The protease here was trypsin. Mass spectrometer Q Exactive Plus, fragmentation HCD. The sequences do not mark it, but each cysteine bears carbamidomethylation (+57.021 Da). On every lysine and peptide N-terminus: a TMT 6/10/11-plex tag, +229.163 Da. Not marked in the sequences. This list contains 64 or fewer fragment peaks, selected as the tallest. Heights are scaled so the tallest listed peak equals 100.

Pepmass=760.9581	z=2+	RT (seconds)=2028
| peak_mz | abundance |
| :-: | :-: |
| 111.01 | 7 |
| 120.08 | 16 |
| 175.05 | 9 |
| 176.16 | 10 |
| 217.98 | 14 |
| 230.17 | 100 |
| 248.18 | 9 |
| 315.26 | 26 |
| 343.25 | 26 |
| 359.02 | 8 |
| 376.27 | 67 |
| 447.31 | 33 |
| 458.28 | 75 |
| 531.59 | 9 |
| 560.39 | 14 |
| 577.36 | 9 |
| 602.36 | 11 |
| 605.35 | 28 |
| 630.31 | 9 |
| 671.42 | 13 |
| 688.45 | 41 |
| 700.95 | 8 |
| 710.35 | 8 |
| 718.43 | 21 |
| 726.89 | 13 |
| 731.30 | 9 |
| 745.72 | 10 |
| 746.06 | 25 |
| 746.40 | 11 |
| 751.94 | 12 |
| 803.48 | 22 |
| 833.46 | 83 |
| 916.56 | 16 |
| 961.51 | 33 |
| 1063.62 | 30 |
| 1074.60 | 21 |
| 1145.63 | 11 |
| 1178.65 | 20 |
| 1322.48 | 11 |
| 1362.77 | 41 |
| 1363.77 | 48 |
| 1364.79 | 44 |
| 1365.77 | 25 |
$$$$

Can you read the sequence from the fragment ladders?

For precursor m/z 760.9581 and charge 2+: neutral mass 1519.902 Da.

For the y series, read from the C-terminus and start from water plus a proton (19.018):
y1 376.27: +357.25 = K(+229.16)
y2 447.31: +71.04 = A
y3 560.39: +113.08 = L/I
y4 688.45: +128.06 = Q
y5 803.48: +115.03 = D
y6 916.56: +113.08 = L/I
y7 1063.62: +147.06 = F
y8 1178.65: +115.03 = D
MH+ - last y ion: 342.26 = L/I with the terminal +229.16

b series, N-terminal residue first, counted from a proton (1.007):
b1 343.25: +342.24 = L/I with the terminal +229.16
b2 458.28: +115.03 = D
b3 605.35: +147.07 = F
b4 718.43: +113.08 = L/I
b5 833.46: +115.03 = D
b6 961.51: +128.05 = Q
b7 1074.60: +113.09 = L/I
b8 1145.63: +71.03 = A
Final b -> MH+ less water: 357.27 = K(+229.16)

LDFLDQLAK matches; calculated mass 1519.902 Da. These steps cannot tell L from I.

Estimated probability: 0.99
Peak annotations:
immonium F: 120.08
whole tag: 230.17
a1: 315.26
b1: 343.25
y1: 376.27
y2: 447.31
b2: 458.28
y3: 560.39
a3: 577.36
b3: 605.35
y4-NH3: 671.42
y4: 688.45
b4: 718.43
precursor-H2O++: 751.94
y5: 803.48
b5: 833.46
y6: 916.56
b6: 961.51
y7: 1063.62
b7: 1074.60
b8: 1145.63
y8: 1178.65